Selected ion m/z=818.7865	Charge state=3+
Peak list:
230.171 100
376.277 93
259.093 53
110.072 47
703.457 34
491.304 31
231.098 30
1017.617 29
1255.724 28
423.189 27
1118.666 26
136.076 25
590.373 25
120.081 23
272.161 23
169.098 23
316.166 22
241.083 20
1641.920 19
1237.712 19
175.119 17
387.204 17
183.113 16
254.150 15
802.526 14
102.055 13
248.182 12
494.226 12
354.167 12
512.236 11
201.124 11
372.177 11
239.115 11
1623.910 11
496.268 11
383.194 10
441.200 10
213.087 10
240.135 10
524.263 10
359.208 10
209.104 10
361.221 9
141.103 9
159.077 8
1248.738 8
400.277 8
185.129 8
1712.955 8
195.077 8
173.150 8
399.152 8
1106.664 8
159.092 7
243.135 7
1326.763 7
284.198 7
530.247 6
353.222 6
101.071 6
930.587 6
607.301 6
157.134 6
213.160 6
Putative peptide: EELSALVAPAFAHTSQVLVDK[TMT6plex]
Assignment confidence: confident, 99%
Alternative assignments: nothing close
Theoretical neutral mass: 2453.3369 Da
Precursor mass error: +0.3 ppm
Explained intensity: 81%
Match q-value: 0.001
Source protein: Multifunctional protein CAD (CAD, P27708)
Location: 572-592
Taxon: Homo sapiens
Observed mass: 2453.338 Da
Interpreted peaks:
376.277: y1
491.304: y2
590.373: y3
703.457: y4
802.526: y5
930.587: y6
1017.617: y7
1118.666: y8
1255.724: y9
1326.763: y10
1641.920: y13
1712.955: y14
259.093: b2
372.177: b3
530.247: b5
1237.712: y9-H2O
1623.910: y13-H2O
241.083: b2-H2O
354.167: b3-H2O
441.200: b4-H2O
512.236: b5-H2O
102.055: a1
231.098: a2
141.103: int. AP-CO
157.134: int. AL-CO
159.077: int. SA
169.098: int. AP
183.113: int. LS-H2O
185.129: int. AL
201.124: int. LS
209.104: int. AH
213.160: int. LV
239.115: int. HT
240.135: int. APA
243.135: int. EL
254.150: int. LSA-H2O
272.161: int. LSA
284.198: int. ALV
316.166: int. PAF
387.204: int. APAF
524.263: int. PAFAH
101.071: Imm-Q
110.072: Imm-H
120.081: Imm-F
230.171: cleaved tag

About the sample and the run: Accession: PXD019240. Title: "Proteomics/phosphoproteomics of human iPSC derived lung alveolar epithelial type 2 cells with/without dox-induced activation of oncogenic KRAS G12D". The sample is from Homo sapiens. Sample details: strain: iPSC line with NKX2-1 GFP and SFTPC tdTomato reporters; material: iPSC-derived alveolar epithelial type 2 cells; genotype: doxycycline-inducible KRAS G12D in AAVS1; extract: whole proteome; tmt mix: doxycycline vs vehicle. The proteins had been digested by trypsin. MS instrument: Q Exactive HF-X. Note that fragments of known charge are reported as if singly charged.